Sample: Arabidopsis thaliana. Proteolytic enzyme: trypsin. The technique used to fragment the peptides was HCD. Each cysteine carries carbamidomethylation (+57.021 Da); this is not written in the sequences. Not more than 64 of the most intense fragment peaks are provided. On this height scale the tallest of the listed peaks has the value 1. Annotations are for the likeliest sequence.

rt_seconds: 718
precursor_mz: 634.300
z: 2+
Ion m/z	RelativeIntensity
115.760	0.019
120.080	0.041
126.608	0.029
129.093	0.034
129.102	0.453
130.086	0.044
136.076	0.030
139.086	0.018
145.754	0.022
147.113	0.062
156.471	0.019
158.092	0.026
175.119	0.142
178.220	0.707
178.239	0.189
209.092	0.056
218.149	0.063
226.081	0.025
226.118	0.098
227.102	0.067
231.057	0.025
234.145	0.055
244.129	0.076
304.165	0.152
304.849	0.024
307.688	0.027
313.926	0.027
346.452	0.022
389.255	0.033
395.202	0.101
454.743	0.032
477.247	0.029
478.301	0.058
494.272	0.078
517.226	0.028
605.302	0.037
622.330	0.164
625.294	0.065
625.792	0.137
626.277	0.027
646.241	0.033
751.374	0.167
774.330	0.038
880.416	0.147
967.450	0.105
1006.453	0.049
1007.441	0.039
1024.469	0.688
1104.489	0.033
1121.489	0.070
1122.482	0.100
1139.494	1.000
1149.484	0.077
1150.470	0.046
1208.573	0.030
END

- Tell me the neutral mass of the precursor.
  Evaluating 2 × (m/z − 1.00728) gives 1266.585 Da.

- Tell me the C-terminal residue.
  Arginine, symbol R.

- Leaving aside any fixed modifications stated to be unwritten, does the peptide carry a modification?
  No modification to report.

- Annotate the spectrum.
  175.12 = y1+ +R, 395.20 = y3+ +GY, 494.27 = y4+ +V, 622.33 = y5+ +Q, 751.37 = y6+ +E, 880.42 = y7+ +E, 967.45 = y8+ +S, 1024.47 = y9+ +G, 1139.49 = y10+ +D, 244.13 = b2+ +KD, 517.23 = b5+ +GSE, 774.33 = b7+ +EQ, 158.09 = y1-NH3+, 477.25 = y4-NH3+, 605.30 = y5-NH3+, 1006.45 = y9-H2O+, 1007.44 = y9-NH3+, 1121.49 = y10-H2O+, 226.12 = b2-H2O+, 227.10 = b2-NH3+, 625.29 = precursor-H2O++, 625.79 = precursor-NH3++, 136.08 = Imm-Y

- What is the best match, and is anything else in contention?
  KDGSEEQVGYR - near certain

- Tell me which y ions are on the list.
  y1, y3, y4, y5, y6, y7, y8, y9 and y10.

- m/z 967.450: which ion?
  The annotation at m/z 967.450 is y8+, which stands for the last 8 residues (SEEQVGYR), charge 1+.

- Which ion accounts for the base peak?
  It is y10+ at m/z 1139.494: the last 10 residues (DGSEEQVGYR), charge 1+.

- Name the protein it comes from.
  Calcineurin-binding protein 1 (CABIN1, F4JV59), residues 908 to 918 (other genes whose proteins hold it: 3).